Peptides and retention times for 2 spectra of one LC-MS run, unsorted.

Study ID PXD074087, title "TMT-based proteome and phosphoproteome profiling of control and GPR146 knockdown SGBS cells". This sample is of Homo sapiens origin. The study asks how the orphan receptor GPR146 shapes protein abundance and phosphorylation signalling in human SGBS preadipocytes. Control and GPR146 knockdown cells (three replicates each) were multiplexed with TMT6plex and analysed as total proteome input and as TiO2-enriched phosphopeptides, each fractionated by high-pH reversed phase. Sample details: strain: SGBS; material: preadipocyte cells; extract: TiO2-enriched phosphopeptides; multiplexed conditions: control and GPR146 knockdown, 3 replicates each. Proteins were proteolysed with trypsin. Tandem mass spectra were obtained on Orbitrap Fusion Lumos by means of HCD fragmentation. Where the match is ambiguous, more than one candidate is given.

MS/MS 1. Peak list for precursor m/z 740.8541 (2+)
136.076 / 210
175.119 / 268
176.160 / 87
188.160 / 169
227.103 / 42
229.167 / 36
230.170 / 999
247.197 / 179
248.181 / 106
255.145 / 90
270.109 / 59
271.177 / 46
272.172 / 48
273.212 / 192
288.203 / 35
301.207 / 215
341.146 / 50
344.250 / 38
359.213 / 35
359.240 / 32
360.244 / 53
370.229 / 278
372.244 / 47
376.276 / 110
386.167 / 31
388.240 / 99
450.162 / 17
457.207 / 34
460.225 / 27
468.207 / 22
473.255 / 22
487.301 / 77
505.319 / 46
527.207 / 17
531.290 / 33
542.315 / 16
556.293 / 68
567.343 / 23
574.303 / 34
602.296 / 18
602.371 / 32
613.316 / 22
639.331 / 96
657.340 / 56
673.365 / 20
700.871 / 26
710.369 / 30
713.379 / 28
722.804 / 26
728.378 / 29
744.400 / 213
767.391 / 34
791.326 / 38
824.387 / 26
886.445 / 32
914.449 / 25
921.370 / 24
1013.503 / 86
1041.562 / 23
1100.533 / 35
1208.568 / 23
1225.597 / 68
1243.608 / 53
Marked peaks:
175.119,y1 +R
288.203,y2 +I
359.240,y3 +A
487.301,y4 +Q
673.365,y6 +GE
744.400,y7 +A
1013.503,y10 +PGD
301.207,b1 +[TMT6plex]-A
468.207,b2 +S[Phospho]
271.177,y2-NH3
370.229,b2-H3PO4
639.331,b5-H3PO4
710.369,b6-H3PO4
767.391,b7-H3PO4
273.212,a1
270.109,int(PGD)
341.146,int(PGDA)
386.167,int(AGEQ)
527.207,int(PGDAGE)
230.170,tag ion
Best match: [TMT6plex]-AS[Phospho]PGDAGEQAIR (prob. 99%)
RT (min): 28.3

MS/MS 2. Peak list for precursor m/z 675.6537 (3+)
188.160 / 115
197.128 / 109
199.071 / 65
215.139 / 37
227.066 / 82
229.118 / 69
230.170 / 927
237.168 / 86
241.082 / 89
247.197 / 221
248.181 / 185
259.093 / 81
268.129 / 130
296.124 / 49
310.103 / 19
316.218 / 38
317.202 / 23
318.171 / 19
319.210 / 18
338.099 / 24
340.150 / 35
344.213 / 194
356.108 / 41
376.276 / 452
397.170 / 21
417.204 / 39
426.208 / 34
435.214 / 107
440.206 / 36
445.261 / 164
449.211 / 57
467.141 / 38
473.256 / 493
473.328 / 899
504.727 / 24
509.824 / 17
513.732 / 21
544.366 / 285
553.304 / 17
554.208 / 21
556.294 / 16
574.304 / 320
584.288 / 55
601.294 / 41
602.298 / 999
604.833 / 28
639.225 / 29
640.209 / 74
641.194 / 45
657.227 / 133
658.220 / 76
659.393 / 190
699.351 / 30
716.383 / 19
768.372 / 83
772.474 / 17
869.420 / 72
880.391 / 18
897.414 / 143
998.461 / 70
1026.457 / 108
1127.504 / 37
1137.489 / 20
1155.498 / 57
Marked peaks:
376.276,y1 +K[TMT6plex]
473.328,y2 +P
237.168,y2++
544.366,y3 +A
659.393,y4 +D
772.474,y5 +I
344.213,b1 +[TMT6plex]-N
473.256,b2 +E
602.298,b3 +E
699.351,b4 +P
584.288,b3-H2O
768.372,b5-H3PO4
897.414,b6-H3PO4
1026.457,b7-H3PO4
1155.498,b8-H3PO4
316.218,a1
445.261,a2
574.304,a3
229.118,int(ID)
241.082,int(EE-H2O)
259.093,int(EE)
230.170,tag ion
Best match: [TMT6plex]-NEEPS[Phospho]EEEIDAPK[TMT6plex] (prob. 99%)
RT (min): 34.6